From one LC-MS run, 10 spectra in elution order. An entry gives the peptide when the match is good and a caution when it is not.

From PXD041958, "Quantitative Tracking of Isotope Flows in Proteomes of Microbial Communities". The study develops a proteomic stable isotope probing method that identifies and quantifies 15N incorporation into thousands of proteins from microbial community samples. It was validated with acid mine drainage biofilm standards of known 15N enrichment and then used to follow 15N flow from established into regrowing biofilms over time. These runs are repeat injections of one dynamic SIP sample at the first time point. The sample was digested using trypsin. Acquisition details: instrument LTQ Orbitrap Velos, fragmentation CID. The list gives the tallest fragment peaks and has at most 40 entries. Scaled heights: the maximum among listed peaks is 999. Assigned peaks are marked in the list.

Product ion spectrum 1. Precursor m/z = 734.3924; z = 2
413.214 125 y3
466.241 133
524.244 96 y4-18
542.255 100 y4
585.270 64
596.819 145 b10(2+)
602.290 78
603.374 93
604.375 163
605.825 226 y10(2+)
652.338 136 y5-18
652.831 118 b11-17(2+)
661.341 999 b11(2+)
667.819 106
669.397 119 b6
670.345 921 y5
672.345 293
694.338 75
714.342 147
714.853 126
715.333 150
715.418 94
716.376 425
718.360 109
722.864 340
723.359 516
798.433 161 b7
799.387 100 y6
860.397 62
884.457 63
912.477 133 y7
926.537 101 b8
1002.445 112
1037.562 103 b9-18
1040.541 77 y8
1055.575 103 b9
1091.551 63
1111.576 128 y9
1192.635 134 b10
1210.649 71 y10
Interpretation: KEVAQLEKEHEK (0.99)
Theoretical neutral mass: 1466.7729 Da
Bonds covered: 10 of 11

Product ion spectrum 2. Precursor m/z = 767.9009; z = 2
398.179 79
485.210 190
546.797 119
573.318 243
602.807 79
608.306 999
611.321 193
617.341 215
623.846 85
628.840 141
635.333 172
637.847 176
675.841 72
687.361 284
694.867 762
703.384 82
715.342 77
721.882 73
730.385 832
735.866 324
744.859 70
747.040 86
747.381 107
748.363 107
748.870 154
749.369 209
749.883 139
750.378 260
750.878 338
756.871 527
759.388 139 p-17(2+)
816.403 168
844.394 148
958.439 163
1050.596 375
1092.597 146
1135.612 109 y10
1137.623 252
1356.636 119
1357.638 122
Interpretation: RNEYIEQAVVSAR (0.60)

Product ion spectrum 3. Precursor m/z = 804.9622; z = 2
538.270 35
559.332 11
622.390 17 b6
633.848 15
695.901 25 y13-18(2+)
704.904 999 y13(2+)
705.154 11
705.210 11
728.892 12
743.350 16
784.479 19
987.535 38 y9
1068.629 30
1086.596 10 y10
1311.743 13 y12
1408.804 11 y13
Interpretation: TVPPKVPIEIGETTK (0.90)
Theoretical neutral mass: 1607.9134 Da
Bonds covered: 4 of 14

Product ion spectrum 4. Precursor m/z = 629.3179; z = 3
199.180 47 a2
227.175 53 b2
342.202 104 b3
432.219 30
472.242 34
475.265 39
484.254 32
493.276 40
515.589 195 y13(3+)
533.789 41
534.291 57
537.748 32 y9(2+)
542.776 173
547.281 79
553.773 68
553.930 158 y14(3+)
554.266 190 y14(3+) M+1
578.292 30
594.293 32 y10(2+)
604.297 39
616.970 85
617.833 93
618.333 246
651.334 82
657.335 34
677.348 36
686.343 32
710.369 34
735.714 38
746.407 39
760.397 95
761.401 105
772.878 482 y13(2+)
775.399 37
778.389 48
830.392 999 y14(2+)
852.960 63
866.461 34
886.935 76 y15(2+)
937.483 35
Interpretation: ILDPM[Oxidation]IIGEEHYNVAR (0.90)
Theoretical neutral mass: 1884.9404 Da
Bonds covered: 5 of 15

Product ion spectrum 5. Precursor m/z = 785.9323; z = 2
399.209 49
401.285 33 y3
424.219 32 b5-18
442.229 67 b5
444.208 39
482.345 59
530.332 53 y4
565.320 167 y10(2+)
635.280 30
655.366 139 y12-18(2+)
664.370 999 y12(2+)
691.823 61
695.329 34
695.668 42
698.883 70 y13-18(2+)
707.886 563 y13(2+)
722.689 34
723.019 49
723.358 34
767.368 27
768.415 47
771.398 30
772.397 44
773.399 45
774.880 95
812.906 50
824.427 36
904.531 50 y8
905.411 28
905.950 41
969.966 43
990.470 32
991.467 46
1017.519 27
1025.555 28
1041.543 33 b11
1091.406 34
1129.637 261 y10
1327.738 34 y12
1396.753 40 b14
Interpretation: GVSPTPQGGFIEIIR (0.99)
Theoretical neutral mass: 1569.8515 Da
Bonds covered: 7 of 14

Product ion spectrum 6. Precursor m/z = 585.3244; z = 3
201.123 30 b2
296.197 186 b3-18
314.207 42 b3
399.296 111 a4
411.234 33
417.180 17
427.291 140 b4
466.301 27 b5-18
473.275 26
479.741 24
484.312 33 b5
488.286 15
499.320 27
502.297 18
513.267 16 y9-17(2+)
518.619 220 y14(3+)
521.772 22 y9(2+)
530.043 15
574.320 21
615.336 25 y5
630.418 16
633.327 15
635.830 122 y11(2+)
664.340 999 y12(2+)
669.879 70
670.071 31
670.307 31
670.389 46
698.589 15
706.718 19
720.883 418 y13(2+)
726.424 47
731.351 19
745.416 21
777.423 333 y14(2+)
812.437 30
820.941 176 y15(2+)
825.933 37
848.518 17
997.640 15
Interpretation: ISLIGLDQAEVGHVFR (0.90)
Theoretical neutral mass: 1752.9523 Da
Bonds covered: 7 of 15

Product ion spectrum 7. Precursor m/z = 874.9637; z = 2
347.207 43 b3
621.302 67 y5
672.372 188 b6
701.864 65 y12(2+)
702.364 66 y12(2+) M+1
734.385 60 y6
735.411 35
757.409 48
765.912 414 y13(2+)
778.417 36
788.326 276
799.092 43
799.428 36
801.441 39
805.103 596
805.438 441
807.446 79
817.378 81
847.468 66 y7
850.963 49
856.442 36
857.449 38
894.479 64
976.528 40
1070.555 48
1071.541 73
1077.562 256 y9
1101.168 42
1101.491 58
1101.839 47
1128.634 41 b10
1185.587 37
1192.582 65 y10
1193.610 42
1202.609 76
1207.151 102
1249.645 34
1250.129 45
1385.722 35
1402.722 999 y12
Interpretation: FAKPLDTELLTEICR (0.99)
Theoretical neutral mass: 1747.9179 Da
Bonds covered: 7 of 14

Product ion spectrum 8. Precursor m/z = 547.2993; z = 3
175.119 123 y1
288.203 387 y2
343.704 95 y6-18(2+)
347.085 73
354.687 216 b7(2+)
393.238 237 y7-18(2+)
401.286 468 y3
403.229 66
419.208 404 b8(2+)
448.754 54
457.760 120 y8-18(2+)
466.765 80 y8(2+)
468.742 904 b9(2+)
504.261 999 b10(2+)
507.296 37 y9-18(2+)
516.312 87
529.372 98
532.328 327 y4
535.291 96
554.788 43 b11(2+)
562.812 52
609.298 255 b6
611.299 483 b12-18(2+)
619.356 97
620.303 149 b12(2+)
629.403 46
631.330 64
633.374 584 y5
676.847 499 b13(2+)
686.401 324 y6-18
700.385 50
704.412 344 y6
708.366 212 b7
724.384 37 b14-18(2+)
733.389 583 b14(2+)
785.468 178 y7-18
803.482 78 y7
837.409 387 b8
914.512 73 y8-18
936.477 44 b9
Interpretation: HALESAVEVATMILR (0.99)
Theoretical neutral mass: 1638.8763 Da
Bonds covered: 9 of 14

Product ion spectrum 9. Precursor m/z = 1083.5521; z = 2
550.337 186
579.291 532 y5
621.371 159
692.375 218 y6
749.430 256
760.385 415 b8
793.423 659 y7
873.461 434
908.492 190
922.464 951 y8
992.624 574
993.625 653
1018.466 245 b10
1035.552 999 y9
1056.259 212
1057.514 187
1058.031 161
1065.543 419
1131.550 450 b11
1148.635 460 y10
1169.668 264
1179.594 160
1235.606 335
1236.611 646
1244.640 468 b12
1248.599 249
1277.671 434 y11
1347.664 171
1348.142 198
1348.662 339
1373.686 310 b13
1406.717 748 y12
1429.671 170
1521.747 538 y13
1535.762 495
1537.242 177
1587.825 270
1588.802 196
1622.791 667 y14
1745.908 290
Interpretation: GKGSTLTDEEIIETISSMVR (0.99)
Theoretical neutral mass: 2165.0886 Da
Bonds covered: 10 of 19

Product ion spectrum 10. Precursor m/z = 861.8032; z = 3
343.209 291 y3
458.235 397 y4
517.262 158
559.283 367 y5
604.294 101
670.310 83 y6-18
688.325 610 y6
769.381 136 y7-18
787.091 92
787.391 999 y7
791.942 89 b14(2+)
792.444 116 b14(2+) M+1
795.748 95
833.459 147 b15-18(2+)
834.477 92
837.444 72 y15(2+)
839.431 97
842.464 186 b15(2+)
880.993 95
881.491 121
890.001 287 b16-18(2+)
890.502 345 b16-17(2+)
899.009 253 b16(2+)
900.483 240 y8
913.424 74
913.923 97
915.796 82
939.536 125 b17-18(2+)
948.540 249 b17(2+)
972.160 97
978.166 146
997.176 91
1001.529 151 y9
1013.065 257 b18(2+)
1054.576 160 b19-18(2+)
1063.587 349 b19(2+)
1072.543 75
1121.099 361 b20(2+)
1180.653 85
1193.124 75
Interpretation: EKPITIDLPTFVDLTIVETDPAR (0.90)
Theoretical neutral mass: 2582.3843 Da
Bonds covered: 8 of 22